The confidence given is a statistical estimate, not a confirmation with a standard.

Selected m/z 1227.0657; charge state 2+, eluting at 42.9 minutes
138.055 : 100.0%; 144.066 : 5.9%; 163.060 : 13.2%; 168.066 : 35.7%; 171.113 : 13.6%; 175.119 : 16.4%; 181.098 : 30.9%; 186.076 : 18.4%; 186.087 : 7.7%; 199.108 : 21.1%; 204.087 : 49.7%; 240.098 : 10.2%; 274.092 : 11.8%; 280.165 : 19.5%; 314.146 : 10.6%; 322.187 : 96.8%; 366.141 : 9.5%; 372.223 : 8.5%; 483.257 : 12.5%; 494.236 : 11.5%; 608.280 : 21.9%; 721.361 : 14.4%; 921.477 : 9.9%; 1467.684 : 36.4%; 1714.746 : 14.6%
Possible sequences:
- PTVGQQQSC(cam)PTC(cam)STSLLNGDFR	good, 90%
Mods: carbamidomethylation on C9 and carbamidomethylation on C12; Chemical formula: C100H161N31O37S2; Calculated monoisotopic mass: 2452.1111 Da; Matched intensity: 56%; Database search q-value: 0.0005; Protein's organism: Equus caballus; Order taken from the database: P1-T2, V3-Q5, S8-C9, P10-T14, S15-L16, G19-D20
Identified fragments: 175.12 y1 +R; 322.19 y2 +F; 494.24 y4 +GD; 608.28 y5 +N; 721.36 y6 +L; 921.48 y8 +SL; 1467.68 y13; 1714.75 y15 +SC(cam); 199.11 b2 +PT; 483.26 b5 +VGQ; 181.10 b2-H2O; 280.17 b3-H2O; 171.11 a2; 186.09 int(GQ); 314.15 int(GQQ)

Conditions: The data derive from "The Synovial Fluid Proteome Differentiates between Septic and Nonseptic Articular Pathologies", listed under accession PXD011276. The sample derives from Equus caballus. Experimental condition: material: synovial fluid; health: healthy; collection: post mortem, abattoir; extract: ProteoMiner low-abundance protein enrichment, on-bead tryptic digest. Protease used: trypsin. Run on Q Exactive.